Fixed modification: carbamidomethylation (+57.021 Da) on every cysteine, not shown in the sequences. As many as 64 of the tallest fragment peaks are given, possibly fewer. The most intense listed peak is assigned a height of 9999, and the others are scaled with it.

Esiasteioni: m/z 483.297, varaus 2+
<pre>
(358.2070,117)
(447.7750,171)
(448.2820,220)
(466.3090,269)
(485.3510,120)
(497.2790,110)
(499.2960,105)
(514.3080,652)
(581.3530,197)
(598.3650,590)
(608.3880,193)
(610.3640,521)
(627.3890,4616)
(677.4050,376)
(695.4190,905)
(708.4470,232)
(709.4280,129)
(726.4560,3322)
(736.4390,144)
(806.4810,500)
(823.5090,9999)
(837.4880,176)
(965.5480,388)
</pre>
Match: AAPVIRPNK
Confidence: 99%
Formula: C43H76N14O11
Explained intensity: 87%
Bonds covered: 6 of 8
Ions assigned: [(823.51, "y7"), (627.39, "y5"), (726.46, "y6"), (514.31, "y4"), (610.36, "y5-NH3"), (806.48, "y7-NH3"), (677.41, "internal PVIRPN"), (466.31, "internal PVIR"), (608.39, "b6"), (447.78, "y8 2+"), (709.43, "y6-NH3"), (358.21, "y3"), (497.28, "y4-NH3")]

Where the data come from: Proteolysis: trypsin. Recorded on timsTOF Pro.